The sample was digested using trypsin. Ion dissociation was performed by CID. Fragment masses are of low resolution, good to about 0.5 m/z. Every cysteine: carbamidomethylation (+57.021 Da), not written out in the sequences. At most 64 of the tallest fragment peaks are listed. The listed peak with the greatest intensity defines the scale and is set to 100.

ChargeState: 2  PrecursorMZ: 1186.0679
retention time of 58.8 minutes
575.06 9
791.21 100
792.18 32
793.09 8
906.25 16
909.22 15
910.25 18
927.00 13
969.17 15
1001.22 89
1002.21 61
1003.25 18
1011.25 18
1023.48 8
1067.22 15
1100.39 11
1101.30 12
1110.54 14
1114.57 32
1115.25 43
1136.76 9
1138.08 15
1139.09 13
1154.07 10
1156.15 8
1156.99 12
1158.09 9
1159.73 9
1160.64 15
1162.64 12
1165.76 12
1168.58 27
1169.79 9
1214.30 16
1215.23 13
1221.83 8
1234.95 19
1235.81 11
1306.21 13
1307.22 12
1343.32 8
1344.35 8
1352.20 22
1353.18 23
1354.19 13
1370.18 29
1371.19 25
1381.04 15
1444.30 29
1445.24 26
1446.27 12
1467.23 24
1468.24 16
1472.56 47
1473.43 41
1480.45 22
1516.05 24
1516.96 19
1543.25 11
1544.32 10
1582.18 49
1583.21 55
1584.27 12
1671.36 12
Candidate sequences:
  ENANEAAQVTENVPESIVEEAK (90%)
Formula: C98H159N27O41; Monoisotopic mass: 2370.1187 Da; Precursor mass error: +1.1 ppm; Order not shown by the fragments: E1-A7, Q8-V9, E15-I17, V18-K22
Identified fragments:
575.06: y_5+
1001.22: y_9+
1100.39: y_10+
1214.30: y_11+
1343.32: y_12+
1444.30: y_13+
1671.36: y_15+
927.00: b_9+
1370.18: b_13+
1467.23: b_14+
1352.20: b_13-H2O+
1353.18: b_13-NH3+
1002.21: y_9+ 13C
1215.23: y_11+ 13C
1344.35: y_12+ 13C
1354.19: b_13-NH3+ 13C
1371.19: b_13+ 13C
1445.24: y_13+ 13C
1468.24: b_14+ 13C